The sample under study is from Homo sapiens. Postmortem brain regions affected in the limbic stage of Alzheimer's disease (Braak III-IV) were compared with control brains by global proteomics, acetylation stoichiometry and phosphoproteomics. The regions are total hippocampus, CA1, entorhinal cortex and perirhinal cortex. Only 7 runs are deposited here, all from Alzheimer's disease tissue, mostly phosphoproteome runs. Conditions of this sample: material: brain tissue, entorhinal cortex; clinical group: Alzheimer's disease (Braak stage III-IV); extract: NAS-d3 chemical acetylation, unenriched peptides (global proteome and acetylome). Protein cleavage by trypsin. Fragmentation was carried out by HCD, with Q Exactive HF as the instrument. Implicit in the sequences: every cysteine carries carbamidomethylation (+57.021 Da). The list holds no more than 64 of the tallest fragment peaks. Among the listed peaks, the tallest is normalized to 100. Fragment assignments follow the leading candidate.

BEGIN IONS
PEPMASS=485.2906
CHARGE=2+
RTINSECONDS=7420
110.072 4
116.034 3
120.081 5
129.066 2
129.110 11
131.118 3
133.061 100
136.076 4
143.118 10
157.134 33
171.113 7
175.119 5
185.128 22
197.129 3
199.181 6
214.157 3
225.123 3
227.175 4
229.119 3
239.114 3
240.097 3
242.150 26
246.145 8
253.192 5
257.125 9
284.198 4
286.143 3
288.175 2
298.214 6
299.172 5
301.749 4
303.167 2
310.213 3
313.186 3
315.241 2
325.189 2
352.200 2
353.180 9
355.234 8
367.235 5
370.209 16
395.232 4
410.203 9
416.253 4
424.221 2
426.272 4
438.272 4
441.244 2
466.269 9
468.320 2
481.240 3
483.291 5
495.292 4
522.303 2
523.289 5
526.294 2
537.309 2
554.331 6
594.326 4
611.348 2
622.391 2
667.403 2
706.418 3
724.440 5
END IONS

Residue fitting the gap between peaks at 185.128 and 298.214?
Observed difference: 113.086. Matching residue: leucine or isoleucine (L/I). Residue mass: 113.084.

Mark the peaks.
133.061 [y1], 246.145 [y2], 303.167 [y3], 416.253 [y4], 185.128 [b2], 298.214 [b3], 426.272 [b4], 554.331 [b5], 724.440 [b7], 116.034 [y1-NH3], 229.119 [y2-NH3], 286.143 [y3-NH3], 537.309 [b5-NH3], 706.418 [b7-H2O], 157.134 [a2], 143.118 [int LG-CO], 171.113 [int LG], 199.181 [int IL-CO], 214.157 [int LQ-CO], 227.175 [int IL], 242.150 [int LQ], 257.125 [int QQ], 284.198 [int LGL], 299.172 [int QLG], 355.234 [int ILQ], 370.209 [int LQQ], 483.291 [int ILQQ]

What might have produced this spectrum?
AILQQLGLN (very high)